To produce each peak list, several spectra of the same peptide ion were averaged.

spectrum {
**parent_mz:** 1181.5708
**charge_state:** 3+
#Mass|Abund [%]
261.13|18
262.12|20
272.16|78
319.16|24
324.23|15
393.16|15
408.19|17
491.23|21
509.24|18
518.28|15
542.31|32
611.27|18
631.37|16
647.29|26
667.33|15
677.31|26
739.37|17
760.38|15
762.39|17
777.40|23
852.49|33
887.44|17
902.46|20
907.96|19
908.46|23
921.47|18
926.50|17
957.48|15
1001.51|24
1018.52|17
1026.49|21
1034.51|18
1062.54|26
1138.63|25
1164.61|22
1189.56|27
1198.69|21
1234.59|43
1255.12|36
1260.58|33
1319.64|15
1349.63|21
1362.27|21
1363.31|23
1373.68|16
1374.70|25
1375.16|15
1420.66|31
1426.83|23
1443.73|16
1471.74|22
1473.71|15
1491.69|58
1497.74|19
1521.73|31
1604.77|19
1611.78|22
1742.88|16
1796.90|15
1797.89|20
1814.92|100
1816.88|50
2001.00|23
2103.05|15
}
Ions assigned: y3 +N[Deamidated]GK (319.16); y5 +YE (611.27); y6 +K (739.37); y8 +AF (957.48); y11 +GGY (1234.59); y12 +D (1349.63); y13 +A (1420.66); y14 +A (1491.69); y15 +I (1604.77); y17 +PL (1814.92); y17++ (907.96); y18 +W (2001.00); y22++ (1255.12); y23++ +E (1319.64); b3 +SAL (272.16); b7 (777.40); b9 +QE (1034.51); y17-H2O (1796.90); y17-NH3 (1797.89); y24-NH3++ (1375.16); b6-NH3 (647.29); b7-NH3 (760.38); b8-H2O (887.44); int(PY) (261.13); int(FN) (262.12); int(PLI) (324.23); int(MFN) (393.16); int(PYF) (408.19); int(PYFT) (509.24); y17++ 13C (908.46)
Best candidate: SALMFNLQEPYFTWPLIAADGGYAFKYEN[Deamidated]GK 0.99
Modified residues: deamidation on N29
Molecular formula: C168H236N36O47S
Explained intensity: 51%
Bond coverage: 15 of 30
Protein: Maltose/maltodextrin-binding periplasmic protein (malE, P0AEX9)
Location: 171-201
Organism: Escherichia coli
Order taken from the database: S1-L3, M4-L7, P10-T13, P15-L16, G21-Y23, A24-F25, Y27-E28, N29-K31

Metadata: Sample: Escherichia coli. Which fragmentation method? HCD.